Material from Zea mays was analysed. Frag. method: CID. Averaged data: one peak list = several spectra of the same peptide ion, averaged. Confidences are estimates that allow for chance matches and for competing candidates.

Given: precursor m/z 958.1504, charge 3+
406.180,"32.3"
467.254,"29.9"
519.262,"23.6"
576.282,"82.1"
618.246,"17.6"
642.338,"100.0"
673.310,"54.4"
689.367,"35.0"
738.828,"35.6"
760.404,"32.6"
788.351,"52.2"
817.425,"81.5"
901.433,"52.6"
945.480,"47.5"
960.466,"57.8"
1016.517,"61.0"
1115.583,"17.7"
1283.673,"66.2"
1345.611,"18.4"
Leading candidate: MAENATAVLSVEEMLPAVAQGAIGIAC(+57.02)R - 99%
Chemical formula: C121H206N34O40S3; Calculated mass: 2871.4293 Da; Share of listed intensity explained: 84%
Ion assignments:
642.338  y13++
576.282  y5+
817.425  y8+
1283.673  y13+
1016.517  y10+
901.433  b9+
788.351  b8+
945.480  y9+
689.367  y6+
760.404  y7+
406.180  y3+
467.254  int. PAVAQ
519.262  y4+
1345.611  b13+
1115.583  y11+
618.246  b6+